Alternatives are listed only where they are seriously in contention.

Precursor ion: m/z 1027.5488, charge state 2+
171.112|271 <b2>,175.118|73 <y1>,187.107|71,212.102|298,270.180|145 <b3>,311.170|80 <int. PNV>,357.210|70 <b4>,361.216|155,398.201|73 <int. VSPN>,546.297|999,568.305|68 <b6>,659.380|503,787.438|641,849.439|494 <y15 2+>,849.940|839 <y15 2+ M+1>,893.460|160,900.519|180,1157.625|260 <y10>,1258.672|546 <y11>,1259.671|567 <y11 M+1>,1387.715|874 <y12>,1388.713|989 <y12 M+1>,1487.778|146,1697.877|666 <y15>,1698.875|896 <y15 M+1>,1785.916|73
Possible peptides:
1. VAVSPNVETENLQLGQTVR [fairly high, 90%]
Matched intensity: 68%; Cleavages seen: 8 of 18; Measured neutral mass: 2053.083 Da; Residues whose order the peaks leave open: V1-A2, P5-N6, E10-V18

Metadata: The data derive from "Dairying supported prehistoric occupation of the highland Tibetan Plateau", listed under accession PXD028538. Recorded for this sample: extract: SP3 protein extraction, tryptic peptides. Digestion: trypsin. The peptides were measured on Q Exactive.